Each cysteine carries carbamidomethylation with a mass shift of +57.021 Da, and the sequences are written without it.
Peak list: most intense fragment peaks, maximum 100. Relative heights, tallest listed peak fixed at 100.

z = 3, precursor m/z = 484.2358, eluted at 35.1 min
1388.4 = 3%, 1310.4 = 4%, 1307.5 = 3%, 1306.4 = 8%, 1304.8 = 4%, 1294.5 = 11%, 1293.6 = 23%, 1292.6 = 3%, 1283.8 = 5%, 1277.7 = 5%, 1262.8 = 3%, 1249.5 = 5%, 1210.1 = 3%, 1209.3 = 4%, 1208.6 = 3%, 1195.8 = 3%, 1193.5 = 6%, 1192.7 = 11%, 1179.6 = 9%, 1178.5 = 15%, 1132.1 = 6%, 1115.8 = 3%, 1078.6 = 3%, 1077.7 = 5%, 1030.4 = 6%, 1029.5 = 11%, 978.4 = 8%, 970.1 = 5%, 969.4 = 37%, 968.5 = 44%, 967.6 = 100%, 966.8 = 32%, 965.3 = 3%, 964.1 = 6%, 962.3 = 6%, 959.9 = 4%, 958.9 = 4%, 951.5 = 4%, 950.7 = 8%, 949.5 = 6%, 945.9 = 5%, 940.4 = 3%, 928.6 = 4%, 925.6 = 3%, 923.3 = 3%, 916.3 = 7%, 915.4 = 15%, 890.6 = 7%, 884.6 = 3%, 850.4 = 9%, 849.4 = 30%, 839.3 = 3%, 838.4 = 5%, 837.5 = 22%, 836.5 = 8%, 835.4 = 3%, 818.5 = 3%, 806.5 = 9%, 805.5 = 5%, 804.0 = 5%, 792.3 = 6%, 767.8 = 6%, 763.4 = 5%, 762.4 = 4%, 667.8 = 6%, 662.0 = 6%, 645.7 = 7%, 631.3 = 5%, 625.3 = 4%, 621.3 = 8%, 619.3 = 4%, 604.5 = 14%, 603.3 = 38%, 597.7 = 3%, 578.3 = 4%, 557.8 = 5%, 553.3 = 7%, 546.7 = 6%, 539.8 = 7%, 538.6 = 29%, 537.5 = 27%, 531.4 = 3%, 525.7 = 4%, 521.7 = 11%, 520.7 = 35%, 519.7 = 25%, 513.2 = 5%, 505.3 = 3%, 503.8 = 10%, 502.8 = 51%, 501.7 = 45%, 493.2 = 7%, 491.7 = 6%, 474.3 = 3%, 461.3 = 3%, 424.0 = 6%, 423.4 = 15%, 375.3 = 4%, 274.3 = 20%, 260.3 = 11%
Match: KNYNQPSEVTDR
How sure: 0.99
Chemical formula: C60H95N19O23 | Monoisotopic mass: 1449.6848 Da | Cleavages seen: 8 of 11 | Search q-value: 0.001 | Order taken from the database: K1-N2, Q5-P6, V9-T10
Annotation: 260.3 = c2, 274.3 = z2, 423.4 = c3, 537.5 = c4, 603.3 = z5, 762.4 = c6, 849.4 = c7, 915.4 = z8, 978.4 = c8, 1029.5 = z9, 1178.5 = c10, 1192.7 = z10, 1293.6 = c11

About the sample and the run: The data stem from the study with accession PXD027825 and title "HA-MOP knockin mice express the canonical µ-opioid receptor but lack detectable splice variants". The specimen is from Mus musculus. Recorded for this sample: material: brain HA immunoprecipitate, HA-MOP gel band; genotype: HA-MOP knock-in (HA-tagged Oprm1); treatment: etonitazene; dose: 30 µg/kg i.p; time: 30 min; extract: anti-HA immunoprecipitation, in-gel tryptic digest. Protein cleavage by trypsin. Fragment spectra were generated by ETD and measured on LTQ Orbitrap Velos. Expect fragment mass errors of up to 0.5 m/z.